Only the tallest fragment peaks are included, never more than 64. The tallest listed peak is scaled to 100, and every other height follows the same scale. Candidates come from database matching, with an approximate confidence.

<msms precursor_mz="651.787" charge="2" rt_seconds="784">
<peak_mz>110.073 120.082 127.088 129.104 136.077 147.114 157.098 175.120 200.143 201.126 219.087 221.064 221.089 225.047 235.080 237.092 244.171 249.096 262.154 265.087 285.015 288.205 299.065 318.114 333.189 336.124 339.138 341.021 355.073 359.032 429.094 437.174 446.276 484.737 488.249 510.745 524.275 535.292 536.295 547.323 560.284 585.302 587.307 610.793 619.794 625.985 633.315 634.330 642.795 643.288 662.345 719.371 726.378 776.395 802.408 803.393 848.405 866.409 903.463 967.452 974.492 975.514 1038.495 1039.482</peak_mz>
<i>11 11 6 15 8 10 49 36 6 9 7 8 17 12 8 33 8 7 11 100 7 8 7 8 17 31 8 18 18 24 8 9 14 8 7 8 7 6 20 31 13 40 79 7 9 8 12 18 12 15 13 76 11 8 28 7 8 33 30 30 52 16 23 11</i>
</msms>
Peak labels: b2 265.087; y7 719.371; y10-CH4SO 974.492; y1 175.120; y8 866.409; a2 237.092; y5 547.323; b3 336.124; y9 967.452; y9-CH4SO 903.463; y8-CH4SO 802.408; y10 1038.495; y3 333.189; precursor-NH3(2+) 643.288; y4 446.276; y6 662.345; precursor-H2O(2+) 642.795; y2 262.154; b4 437.174; precursor-CH4SO(2+) 619.794; b3-H2O 318.114; y10-H2O(2+) 510.745; y8-H2O 848.405
ID: TM(diox)ATM(ox)GDTLASR
P(correct): 85%
Competing matches: anything else (15%)
Modifications: dioxidation on M2 and oxidation on M5 | Elemental formula: C49H87N15O22S2 | Theoretical neutral mass: 1301.5592 Da | Intensity explained: 53% | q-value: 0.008 | Protein: Protein transport protein Sec16A (SEC16A, O15027) | Position in protein: 1722-1733 | Taxon: Homo sapiens

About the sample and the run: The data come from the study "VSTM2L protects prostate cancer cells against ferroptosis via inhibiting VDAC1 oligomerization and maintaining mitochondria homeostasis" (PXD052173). Sample from Homo sapiens. Conditions of this sample: strain: LNCaP; material: cells; health: prostate cancer; genotype: overexpression of 3xFlag-VSTM2L; treatment: anti-Flag pull-down of VSTM2L; extract: anti-Flag immunoprecipitate, gel bands. The digesting enzyme was trypsin. Data were collected with HCD fragmentation on Q Exactive HF.